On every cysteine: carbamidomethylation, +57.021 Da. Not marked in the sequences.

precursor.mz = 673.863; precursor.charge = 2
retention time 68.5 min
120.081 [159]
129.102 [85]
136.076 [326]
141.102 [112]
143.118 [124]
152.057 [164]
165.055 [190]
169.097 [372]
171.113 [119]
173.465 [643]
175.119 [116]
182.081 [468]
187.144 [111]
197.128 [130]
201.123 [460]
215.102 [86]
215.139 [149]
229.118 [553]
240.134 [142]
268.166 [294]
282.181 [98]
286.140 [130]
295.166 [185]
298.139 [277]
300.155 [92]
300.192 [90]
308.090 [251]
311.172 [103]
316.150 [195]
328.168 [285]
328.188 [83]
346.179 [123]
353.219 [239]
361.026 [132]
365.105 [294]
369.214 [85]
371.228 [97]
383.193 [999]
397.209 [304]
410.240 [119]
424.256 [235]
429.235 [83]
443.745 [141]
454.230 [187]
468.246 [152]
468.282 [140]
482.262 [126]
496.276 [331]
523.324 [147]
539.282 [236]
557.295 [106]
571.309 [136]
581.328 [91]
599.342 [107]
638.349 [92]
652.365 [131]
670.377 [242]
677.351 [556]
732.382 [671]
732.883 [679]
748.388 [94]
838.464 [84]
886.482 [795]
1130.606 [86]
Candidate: VESVIAAPAVDLY, 0.99
Chemical formula: C62H99N13O20
Share of listed intensity explained: 46%
Observed mass: 1345.711 Da
Cleavage: one end was not made by the enzyme
Residues whose order the peaks leave open: V1-E2, V4-A6, P8-A9, V10-D11
Ion assignments:
  182.081 y1
  295.166 y2
  677.351 y6
  748.388 y7
  229.118 b2
  316.150 b3
  599.342 b6
  670.377 b7
  838.464 b9
  298.139 b3-18
  397.209 b4-18
  581.328 b6-18
  652.365 b7-18
  201.123 a2
  240.134 int AAP
  268.166 int PAV
  282.181 int SVI-18
  286.140 int AVD
  300.192 int SVI
  311.172 int AAPA
  328.188 int VDL
  353.219 int IAAP
  371.228 int SVIA
  383.193 int PAVD
  429.235 int ESVI
  496.276 int PAVDL
  136.076 immonium Y

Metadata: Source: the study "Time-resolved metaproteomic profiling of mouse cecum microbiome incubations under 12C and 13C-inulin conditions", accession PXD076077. Mouse cecal microbial communities were incubated anaerobically in diluted medium with inulin, either unlabeled or uniformly 13C-labeled, to trace substrate assimilation into proteins by proteomic stable isotope probing. Samples were taken over a 24-hour time course (0–24 h) with biological replicates and analysed by label-free metaproteomics. Enzyme used for proteolysis: trypsin. Note that the data were acquired on Orbitrap Fusion with HCD fragmentation.